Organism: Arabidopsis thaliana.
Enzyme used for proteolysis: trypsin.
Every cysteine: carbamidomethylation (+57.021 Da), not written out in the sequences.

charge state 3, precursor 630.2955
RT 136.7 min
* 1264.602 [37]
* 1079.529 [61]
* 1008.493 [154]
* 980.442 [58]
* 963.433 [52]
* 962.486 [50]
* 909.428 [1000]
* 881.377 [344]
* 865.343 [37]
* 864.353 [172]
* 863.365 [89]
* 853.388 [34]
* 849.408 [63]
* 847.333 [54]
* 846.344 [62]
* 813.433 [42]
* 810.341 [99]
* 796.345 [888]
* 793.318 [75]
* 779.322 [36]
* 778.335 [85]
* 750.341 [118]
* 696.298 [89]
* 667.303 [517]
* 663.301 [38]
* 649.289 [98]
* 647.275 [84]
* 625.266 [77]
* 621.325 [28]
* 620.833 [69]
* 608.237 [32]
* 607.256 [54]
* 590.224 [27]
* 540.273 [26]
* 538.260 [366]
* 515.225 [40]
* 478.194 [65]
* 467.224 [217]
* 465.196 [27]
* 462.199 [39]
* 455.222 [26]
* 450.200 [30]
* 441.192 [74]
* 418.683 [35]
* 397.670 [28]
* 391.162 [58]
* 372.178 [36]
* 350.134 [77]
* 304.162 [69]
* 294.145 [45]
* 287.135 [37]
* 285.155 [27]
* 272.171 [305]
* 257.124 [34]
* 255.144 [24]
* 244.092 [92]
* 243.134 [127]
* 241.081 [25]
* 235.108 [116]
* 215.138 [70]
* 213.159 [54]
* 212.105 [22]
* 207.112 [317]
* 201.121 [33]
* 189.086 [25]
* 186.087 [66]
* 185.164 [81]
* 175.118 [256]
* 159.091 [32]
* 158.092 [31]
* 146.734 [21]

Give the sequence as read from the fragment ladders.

Neutral precursor mass: 1887.865 Da, from m/z 630.2955 at charge 3+.

From a start of water plus a proton (19.018), the y ions read from the C-terminal end:
y1 175.118: +156.100 = R
y2 304.162: +129.044 = E
y3 467.224: +163.062 = Y
y4 538.260: +71.036 = A
y5 667.303: +129.043 = E
y6 796.345: +129.042 = E
y7 909.428: +113.083 = L/I
y8 1008.493: +99.065 = V
y9 1079.529: +71.036 = A
y11 1264.602: +185.073 = possibly A + N, or G + Q (order not shown)
Mass difference, last y ion to MH+: 624.27 = unidentified residues

b ions, from the N-terminus, starting at a proton (1.007):
b2 235.108: +234.101 = possibly A + Y, or F + S, or H + P (order not shown)
b3 350.134: +115.026 = D
b4 478.194: +128.060 = Q
b5 625.266: +147.072 = F
b6 696.298: +71.032 = A
b7 810.341: +114.043 = N
b8 881.377: +71.036 = A
b9 980.442: +99.065 = V

Together the steps give {234.101}DQFANAVLEEAYER, with each open stretch written as its mass. I and L are not distinguished.

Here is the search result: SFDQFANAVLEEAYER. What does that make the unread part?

234.101 = SF (calculated 234.100)
The peptide's calculated mass is 1887.864 Da.

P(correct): 99%
Fragment matches:
m/z 158.092: y1-NH3
m/z 175.118: y1
m/z 185.164: int VL-CO
m/z 186.087: int AN
m/z 207.112: a2
m/z 213.159: int VL
m/z 215.138: int LE-CO
m/z 235.108: b2
m/z 243.134: int LE
m/z 244.092: int DQ
m/z 257.124: int ANA
m/z 285.155: int NAV
m/z 287.135: y2-NH3
m/z 304.162: y2
m/z 350.134: b3
m/z 372.178: int LEE
m/z 391.162: int FDQ
m/z 450.200: y3-NH3
m/z 455.222: y7^2+
m/z 462.199: int DQFA
m/z 467.224: y3
m/z 478.194: b4
m/z 538.260: y4
m/z 540.273: y9^2+
m/z 607.256: b5-H2O
m/z 608.237: b5-NH3
m/z 625.266: b5
m/z 649.289: y5-H2O
m/z 667.303: y5
m/z 696.298: b6
m/z 778.335: y6-H2O
m/z 779.322: y6-NH3
m/z 793.318: b7-NH3
m/z 796.345: y6
m/z 810.341: b7
m/z 853.388: a8
m/z 863.365: b8-H2O
m/z 864.353: b8-NH3
m/z 881.377: b8
m/z 909.428: y7
m/z 980.442: b9
m/z 1008.493: y8
m/z 1079.529: y9
m/z 1264.602: y11